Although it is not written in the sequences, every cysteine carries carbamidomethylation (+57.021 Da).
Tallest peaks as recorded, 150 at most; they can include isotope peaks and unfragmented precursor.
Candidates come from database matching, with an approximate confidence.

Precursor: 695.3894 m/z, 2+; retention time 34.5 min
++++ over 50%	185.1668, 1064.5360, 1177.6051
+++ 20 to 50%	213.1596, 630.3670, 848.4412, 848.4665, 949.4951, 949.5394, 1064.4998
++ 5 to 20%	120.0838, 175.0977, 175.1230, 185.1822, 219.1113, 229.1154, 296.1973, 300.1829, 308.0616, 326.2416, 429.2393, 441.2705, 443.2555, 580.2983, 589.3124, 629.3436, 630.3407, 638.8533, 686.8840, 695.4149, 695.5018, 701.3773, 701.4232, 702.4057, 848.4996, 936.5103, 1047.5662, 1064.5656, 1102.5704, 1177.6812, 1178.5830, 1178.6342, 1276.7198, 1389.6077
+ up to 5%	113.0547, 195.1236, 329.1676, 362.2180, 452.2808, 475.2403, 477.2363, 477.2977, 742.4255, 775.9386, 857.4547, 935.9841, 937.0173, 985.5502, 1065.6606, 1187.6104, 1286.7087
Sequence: LVLDTFADNLIR [very high]
Mods: none | Elemental formula: C63H104N16O19 | Error: -1.5 ppm | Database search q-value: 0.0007 | Residues whose order the peaks leave open: D8-L10
Ions assigned:
| m/z | ion |
|---|---|
| 175.12 | y1 |
| 185.17 | a2 |
| 213.16 | b2 |
| 219.11 | int(FA) |
| 229.12 | int(LD) |
| 326.24 | b3 |
| 429.24 | int(VLDT) |
| 441.27 | b4 |
| 475.24 | y8 2+ |
| 477.24 | int(LDTF) |
| 580.30 | y10-H2O 2+ |
| 589.31 | y10 2+ |
| 630.34 | y11-NH3 2+ |
| 630.37 | y5 |
| 638.85 | y11 2+ |
| 686.88 | parent-NH3 2+ |
| 701.38 | y6 |
| 742.43 | b7-H2O |
| 848.47 | y7 |
| 857.45 | b8-H2O |
| 949.50 | y8 |
| 1064.54 | y9 |
| 1102.57 | b10 |
| 1177.61 | y10 |
| 1276.72 | y11 |

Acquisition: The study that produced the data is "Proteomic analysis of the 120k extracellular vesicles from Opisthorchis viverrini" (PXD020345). The sample was prepared from Opisthorchis viverrini. Vesicles from adult fluke culture medium purified by ultracentrifugation and an iodixanol gradient; trypsin shaving, sonication cargo release, Triton/SDS membrane solubilisation; in-gel digestion (5 slices); Eksigent nanoLC C18, TripleTOF 6600, positive mode, information-dependent acquisition. Sample conditions: material: 120k extracellular vesicles from adult worm excretory/secretory products; medium: RPMI 1640 with 1% glucose; extract: intravesicular cargo proteins (sonication release); fraction: gel slice 2. enzyme=trypsin. MS used: TripleTOF 6600.